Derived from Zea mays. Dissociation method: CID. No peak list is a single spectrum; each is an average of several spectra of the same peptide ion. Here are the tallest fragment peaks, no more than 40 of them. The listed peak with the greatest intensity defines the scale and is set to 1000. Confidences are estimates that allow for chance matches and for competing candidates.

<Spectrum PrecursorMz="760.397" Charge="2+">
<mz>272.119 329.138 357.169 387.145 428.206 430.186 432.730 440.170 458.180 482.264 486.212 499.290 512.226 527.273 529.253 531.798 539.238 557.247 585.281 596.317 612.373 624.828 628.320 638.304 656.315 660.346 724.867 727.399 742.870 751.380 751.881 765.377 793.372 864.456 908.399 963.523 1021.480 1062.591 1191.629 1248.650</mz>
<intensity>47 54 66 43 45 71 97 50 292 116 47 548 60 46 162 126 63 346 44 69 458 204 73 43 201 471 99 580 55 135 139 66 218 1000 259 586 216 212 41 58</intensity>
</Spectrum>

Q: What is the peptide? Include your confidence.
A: AEAGEVVHDLPGGLR
Confidence: 99%

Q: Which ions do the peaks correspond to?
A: b3 at 272.119, b4 at 329.138, internal AGEV at 357.169, internal EAGE at 387.145, a5 at 430.186, y8^2 at 432.730, b5-18 at 440.170, b5 at 458.180, y9^2 at 482.264, y5 at 499.290, a6 at 529.253, y10^2 at 531.798, b6-18 at 539.238, b6 at 557.247, y11^2 at 596.317, y6 at 612.373, y12^2 at 624.828, a7 at 628.320, b7-18 at 638.304, b7 at 656.315, y13^2 at 660.346, y14^2 at 724.867, y7 at 727.399, parent-18^2 at 751.380, parent-18^2+i at 751.881, a8 at 765.377, b8 at 793.372, y8 at 864.456, b9 at 908.399, y9 at 963.523, b10 at 1021.480, y10 at 1062.591, y11 at 1191.629, y12 at 1248.650